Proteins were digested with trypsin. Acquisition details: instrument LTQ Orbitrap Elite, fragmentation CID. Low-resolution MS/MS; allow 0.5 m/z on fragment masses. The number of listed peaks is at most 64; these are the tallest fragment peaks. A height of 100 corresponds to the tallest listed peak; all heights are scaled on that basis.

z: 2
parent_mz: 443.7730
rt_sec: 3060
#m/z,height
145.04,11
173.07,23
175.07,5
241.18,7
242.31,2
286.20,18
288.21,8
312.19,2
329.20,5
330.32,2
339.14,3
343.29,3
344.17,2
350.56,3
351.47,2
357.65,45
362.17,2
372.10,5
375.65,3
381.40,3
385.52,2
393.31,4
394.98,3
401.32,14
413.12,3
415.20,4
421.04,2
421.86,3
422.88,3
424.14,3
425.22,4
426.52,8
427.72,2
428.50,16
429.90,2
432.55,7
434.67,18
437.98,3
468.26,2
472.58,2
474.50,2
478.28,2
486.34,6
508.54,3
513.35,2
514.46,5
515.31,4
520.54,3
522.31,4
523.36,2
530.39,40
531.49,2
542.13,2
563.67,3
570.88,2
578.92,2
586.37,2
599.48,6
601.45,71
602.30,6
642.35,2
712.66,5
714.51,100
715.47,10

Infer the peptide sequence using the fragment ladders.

Precursor m/z 443.7730, charge 2+, neutral mass 885.531 Da.

Start at 19.018 (water plus a proton) and follow the y series from the C-terminus:
y1 175.07: +156.05 = R
y2 288.21: +113.14 = L/I
y3 401.32: +113.11 = L/I
y4 530.39: +129.07 = E
y5 601.45: +71.06 = A
y6 714.51: +113.06 = L/I
Subtracting the last y ion from MH+: 172.03 = a gap (could be A + T, or D + G, in either order)

b ions: N-terminus first, starting mass one proton (1.007):
b2 173.07: +172.06 = a gap (could be A + T, or D + G, in either order)
b3 286.20: +113.13 = L/I
b5 486.34: +200.14 = a gap (could be A + E, or C + P, or L/I + S, or T + V, in either order)
b6 599.48: +113.14 = L/I
From the final b ion to the full peptide (MH+, water subtracted): 269.05 = a gap (could be L/I + R, in either order)

These steps get as far as [172.06 Da]LAELLR, leaving the gaps open. Read L as L or I.

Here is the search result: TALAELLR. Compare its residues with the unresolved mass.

TA accounts for the 172.06 gap (calc. 172.085).
Peptide mass: 885.528 Da (calculated).

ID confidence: 0.99
Peak labels: 175.07 (y1) | 288.21 (y2) | 401.32 (y3) | 530.39 (y4) | 601.45 (y5) | 714.51 (y6) | 357.65 (y6++) | 173.07 (b2) | 286.20 (b3) | 486.34 (b5) | 599.48 (b6) | 513.35 (y4-NH3) | 468.26 (b5-H2O) | 145.04 (a2) | 434.67 (parent-H2O++) | 531.49 (y4 M+1) | 602.30 (y5 M+1) | 715.47 (y6 M+1)